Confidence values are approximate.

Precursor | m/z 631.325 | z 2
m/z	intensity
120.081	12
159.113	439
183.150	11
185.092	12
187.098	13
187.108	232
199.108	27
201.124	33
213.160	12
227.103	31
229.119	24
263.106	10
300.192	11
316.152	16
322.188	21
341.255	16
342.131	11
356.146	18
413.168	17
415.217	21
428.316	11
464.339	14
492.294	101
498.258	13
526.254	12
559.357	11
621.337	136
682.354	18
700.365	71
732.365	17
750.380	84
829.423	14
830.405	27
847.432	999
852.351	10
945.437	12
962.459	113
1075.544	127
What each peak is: y2 at 322.19, y4 at 492.29, y5 at 621.34, y6 at 750.38, y7 at 847.43, y8 at 962.46, y9 at 1075.54, b2 at 187.11, b3 at 300.19, b4 at 415.22, y6-H2O at 732.37, y7-H2O at 829.42, y7-NH3 at 830.41, y8-NH3 at 945.44, a2 at 159.11, int PE-CO at 199.11, int LD-CO at 201.12, int VL at 213.16, int PE at 227.10, int LD at 229.12, int DPE at 342.13, int PEE at 356.15, int PEEG at 413.17, int PEEGI at 526.25, int PEEGIR at 682.35, immonium F at 120.08
Peptide candidates:
1) SVLDPEEGIRF	0.99
Intensity explained: 93%; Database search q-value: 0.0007; Protein: Probable citrate synthase, mitochondrial (cts-1, P34575); Location: 85-95; Precursor neutral mass: 1260.635 Da

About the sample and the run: The sample material stems from Caenorhabditis elegans. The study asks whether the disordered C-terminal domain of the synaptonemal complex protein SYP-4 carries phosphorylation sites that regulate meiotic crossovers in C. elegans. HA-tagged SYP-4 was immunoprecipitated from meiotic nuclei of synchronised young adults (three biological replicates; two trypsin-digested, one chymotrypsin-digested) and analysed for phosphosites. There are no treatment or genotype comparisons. The digesting enzyme was chymotrypsin.